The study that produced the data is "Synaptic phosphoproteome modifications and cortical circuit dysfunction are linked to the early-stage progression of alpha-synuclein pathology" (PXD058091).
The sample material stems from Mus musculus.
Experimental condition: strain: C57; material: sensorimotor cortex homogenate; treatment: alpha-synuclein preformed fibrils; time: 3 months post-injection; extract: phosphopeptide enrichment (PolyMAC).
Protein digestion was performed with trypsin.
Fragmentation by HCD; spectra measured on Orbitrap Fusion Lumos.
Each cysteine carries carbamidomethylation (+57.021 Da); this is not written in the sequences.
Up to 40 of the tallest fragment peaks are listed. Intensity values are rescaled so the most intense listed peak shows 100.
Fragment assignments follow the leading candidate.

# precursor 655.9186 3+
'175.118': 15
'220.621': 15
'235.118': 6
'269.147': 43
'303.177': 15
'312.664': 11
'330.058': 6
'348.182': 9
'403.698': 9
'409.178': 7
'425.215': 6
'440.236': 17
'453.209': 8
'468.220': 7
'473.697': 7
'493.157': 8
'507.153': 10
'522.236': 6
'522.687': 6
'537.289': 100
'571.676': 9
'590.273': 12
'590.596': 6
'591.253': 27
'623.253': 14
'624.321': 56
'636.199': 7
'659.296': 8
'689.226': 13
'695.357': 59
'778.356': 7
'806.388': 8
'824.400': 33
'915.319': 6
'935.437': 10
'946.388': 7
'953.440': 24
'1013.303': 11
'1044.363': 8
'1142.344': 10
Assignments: 175.118 -> y1; 303.177 -> y2; 440.236 -> y3; 220.621 -> y3^2+; 537.289 -> y4; 269.147 -> y4^2+; 624.321 -> y5; 312.664 -> y5^2+; 695.357 -> y6; 348.182 -> y6^2+; 824.400 -> y7; 953.440 -> y8; 590.273 -> y10^2+; 453.209 -> b4; 1013.303 -> b8; 507.153 -> b8^2+; 1142.344 -> b9; 571.676 -> b9^2+; 636.199 -> b10^2+; 806.388 -> y7-H2O; 403.698 -> y7-H2O^2+; 935.437 -> y8-H2O; 468.220 -> y8-H2O^2+; 522.236 -> b5-H3PO4; 689.226 -> b6-H3PO4; 915.319 -> b8-H3PO4; 1044.363 -> b9-H3PO4; 522.687 -> b9-H3PO4^2+; 425.215 -> a4; 623.253 -> precursor-H3PO4^3+; 235.118 -> int PH
Interpretation: VSEHS[Phospho]S[Phospho]PEEEASPHQR
Match probability: 85%
Runners-up: VS[Phospho]EHSS[Phospho]PEEEASPHQR 10%
Formula: C73H114N24O36P2
Calculated monoisotopic mass: 1964.7303 Da
Error: +1.9 ppm
Matched intensity: 87%